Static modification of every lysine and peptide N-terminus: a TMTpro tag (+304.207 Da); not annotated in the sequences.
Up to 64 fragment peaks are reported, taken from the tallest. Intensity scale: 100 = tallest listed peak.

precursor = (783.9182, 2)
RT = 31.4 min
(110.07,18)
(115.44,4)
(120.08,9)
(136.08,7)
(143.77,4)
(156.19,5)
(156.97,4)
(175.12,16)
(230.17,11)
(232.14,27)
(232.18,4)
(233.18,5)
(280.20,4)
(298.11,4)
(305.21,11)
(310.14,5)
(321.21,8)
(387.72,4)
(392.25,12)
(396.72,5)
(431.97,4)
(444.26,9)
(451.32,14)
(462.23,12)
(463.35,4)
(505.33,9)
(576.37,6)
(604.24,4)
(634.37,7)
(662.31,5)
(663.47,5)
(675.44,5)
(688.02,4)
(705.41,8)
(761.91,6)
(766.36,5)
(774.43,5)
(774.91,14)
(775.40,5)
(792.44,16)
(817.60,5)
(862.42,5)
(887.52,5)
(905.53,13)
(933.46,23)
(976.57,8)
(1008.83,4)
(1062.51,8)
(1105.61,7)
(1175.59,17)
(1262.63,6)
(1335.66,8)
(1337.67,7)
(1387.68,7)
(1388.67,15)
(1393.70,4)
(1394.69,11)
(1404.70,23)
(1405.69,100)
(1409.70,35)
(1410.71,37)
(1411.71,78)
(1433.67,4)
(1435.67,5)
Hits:
1. SLEASLAETEGR - 0.99
Precursor error: -0.2 ppm; Matched intensity: 31%; Bond coverage: 10 of 11; Termini: one end was not made by the enzyme; Residues whose order the peaks leave open: T9-E10
Ion assignments: [(175.12, "y1"), (232.14, "y2"), (305.21, "tag ion"), (392.25, "b1"), (462.23, "y4"), (505.33, "b2"), (634.37, "b3"), (662.31, "y6"), (705.41, "b4"), (774.43, "b5-18"), (774.91, "p-18^2+"), (775.40, "y7"), (792.44, "b5"), (862.42, "y8"), (887.52, "b6-18"), (905.53, "b6"), (933.46, "y9"), (976.57, "b7"), (1062.51, "y10"), (1105.61, "b8"), (1175.59, "y11")]

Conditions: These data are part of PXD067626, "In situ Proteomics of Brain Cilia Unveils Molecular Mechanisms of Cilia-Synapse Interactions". Sample species: Mus musculus. Streptavidin bead enrichment of biotinylated proteins, on-bead trypsin digestion, TMTpro labelling, pooling, high-pH reversed-phase fractionation (6 or 12 fractions); nanoLC on Accucore C18 with FAIMS on Orbitrap Exploris 480 or Ascend, HCD MS2. Sample conditions: extract: streptavidin-enriched biotinylated proteins; fraction: fraction 2. Cleaved with trypsin. Which fragmentation method? HCD.